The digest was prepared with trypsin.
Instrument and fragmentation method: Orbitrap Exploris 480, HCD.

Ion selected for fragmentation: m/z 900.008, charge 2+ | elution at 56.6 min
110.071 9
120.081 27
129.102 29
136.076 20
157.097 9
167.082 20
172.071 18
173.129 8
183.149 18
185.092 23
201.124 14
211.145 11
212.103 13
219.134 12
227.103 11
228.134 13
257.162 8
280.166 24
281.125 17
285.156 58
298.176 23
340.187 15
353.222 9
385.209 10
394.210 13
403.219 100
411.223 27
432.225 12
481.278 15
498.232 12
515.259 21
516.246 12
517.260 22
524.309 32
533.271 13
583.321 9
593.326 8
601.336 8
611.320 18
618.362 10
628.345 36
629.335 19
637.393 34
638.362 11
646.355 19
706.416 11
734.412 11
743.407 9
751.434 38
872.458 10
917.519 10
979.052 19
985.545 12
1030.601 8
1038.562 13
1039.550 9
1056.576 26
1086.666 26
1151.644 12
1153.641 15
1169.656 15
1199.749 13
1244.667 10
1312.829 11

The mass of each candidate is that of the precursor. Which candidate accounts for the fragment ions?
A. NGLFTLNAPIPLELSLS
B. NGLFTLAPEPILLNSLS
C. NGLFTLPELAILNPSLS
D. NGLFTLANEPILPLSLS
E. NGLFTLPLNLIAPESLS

C, NGLFTLPELAILNPSLS. Matched fragment ions of the b and y series: 7 for A, 8 for B, 14 for C, 7 for D and 9 for E.

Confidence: 99%
Fragment matches: 219.134 (y2), 403.219 (y4), 517.260 (y5), 1153.641 (y11), 172.071 (b2), 285.156 (b3), 432.225 (b4), 533.271 (b5), 646.355 (b6), 743.407 (b7), 872.458 (b8), 985.545 (b9), 1056.576 (b10), 1169.656 (b11), 201.124 (y2-H2O), 385.209 (y4-H2O), 515.259 (b5-H2O), 516.246 (b5-NH3), 628.345 (b6-H2O), 629.335 (b6-NH3), 1038.562 (b10-H2O), 1039.550 (b10-NH3), 1151.644 (b11-H2O), 257.162 (a3), 618.362 (a6), 157.097 (PS-CO internal), 167.082 (PS-H2O internal), 183.149 (LP-CO internal), 185.092 (PS internal), 211.145 (LP internal), 212.103 (NP internal), 227.103 (PE internal), 228.134 (LN internal), 280.166 (PSL-H2O internal), 298.176 (PSL internal), 340.187 (LPE internal), 411.223 (PELA internal), 524.309 (PELAI internal), 637.393 (PELAIL internal), 120.081 (imm. F)